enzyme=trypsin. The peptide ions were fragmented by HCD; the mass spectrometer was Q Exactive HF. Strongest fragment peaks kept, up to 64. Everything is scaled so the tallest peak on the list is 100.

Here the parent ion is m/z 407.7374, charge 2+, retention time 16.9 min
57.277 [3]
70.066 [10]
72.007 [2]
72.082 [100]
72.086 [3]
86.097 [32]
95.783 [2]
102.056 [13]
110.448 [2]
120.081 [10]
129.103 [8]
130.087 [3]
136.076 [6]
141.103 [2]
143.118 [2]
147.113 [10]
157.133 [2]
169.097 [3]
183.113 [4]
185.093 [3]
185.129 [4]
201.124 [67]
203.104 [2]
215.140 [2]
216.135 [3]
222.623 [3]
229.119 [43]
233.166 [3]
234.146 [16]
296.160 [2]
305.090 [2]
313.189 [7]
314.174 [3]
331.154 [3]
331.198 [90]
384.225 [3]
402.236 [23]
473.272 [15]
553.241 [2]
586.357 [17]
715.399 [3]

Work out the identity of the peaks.
147.113	y1 +K
234.146	y2 +S
331.198	y3 +P
402.236	y4 +A
473.272	y5 +A
586.357	y6 +L
715.399	y7 +E
229.119	b2 +VE
129.103	y1-H2O
130.087	y1-NH3
216.135	y2-H2O
313.189	y3-H2O
314.174	y3-NH3
384.225	y4-H2O
201.124	a2
141.103	internal AP-CO
157.133	internal LA-CO
169.097	internal AP
185.093	internal PS
185.129	internal LA
70.066	imm P
72.082	imm V
86.097	imm L/I
102.056	imm E

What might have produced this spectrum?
{"VELAAPSK": "99%"}

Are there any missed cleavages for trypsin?
Zero missed sites.

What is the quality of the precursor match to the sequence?
Error +0.8 ppm vs. calculated m/z 407.7371.